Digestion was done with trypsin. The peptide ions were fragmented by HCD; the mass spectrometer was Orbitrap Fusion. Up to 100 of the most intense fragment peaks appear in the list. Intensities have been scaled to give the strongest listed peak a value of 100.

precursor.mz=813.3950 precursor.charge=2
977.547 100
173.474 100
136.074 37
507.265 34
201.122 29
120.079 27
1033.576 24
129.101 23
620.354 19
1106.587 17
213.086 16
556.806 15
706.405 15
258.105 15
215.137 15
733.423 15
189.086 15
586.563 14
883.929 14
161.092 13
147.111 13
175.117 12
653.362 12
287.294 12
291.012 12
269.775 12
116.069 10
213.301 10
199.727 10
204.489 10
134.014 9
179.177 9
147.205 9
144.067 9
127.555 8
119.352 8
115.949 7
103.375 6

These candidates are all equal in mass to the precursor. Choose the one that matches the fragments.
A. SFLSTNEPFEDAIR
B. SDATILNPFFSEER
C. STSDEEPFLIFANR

The peptide is STSDEEPFLIFANR (C). The b and y ions that match come to 1 for A, 1 for B and 7 for C.

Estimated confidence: secure, 99%
Fragment matches: 120.079 is imm. F, 161.092 is a2, 175.117 is y1, 189.086 is b2, 258.105 is b3-H2O, 507.265 is y4, 620.354 is y5, 733.423 is y6, 977.547 is y8, 1106.587 is y9